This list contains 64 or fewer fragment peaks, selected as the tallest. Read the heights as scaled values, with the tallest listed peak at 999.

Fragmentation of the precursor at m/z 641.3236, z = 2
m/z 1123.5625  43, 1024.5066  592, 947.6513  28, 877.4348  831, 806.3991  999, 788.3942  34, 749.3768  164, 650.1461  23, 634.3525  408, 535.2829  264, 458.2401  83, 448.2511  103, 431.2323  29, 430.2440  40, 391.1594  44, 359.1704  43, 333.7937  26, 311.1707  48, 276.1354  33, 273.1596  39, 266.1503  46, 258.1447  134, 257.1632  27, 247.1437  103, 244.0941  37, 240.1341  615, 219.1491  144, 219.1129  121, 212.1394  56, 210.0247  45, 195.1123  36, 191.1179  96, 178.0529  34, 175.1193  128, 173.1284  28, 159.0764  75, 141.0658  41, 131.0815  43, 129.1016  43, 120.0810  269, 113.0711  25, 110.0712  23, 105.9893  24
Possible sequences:
#1 GTVFAGDVSSSVR: 0.99
Mods: none
Molecular formula: C54H88N16O20
Calculated monoisotopic mass: 1280.6361 Da
Mass error: -2.7 ppm
Share of listed intensity explained: 90%
Bonds covered: 9 of 12
Neutral mass: 1280.633 Da
Fragment ions:
175.12: y1
448.25: y4
535.28: y5
634.35: y6
749.38: y7
806.40: y8
877.43: y9
1024.51: y10
1123.56: y11
159.08: b2
258.14: b3
257.16: y2-NH3
430.24: y4-H2O
788.39: y8-H2O
141.07: b2-H2O
240.13: b3-H2O
458.24: b5-H2O
131.08: a2
191.12: int. FA-CO
219.11: int. FA
219.15: int. VF-CO
244.09: int. AGD
247.14: int. VF
276.14: int. FAG
391.16: int. FAGD
120.08: immonium F

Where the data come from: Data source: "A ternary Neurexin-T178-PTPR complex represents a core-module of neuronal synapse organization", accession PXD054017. Species in the dataset: Mus musculus and Rattus norvegicus. Cleaved with trypsin.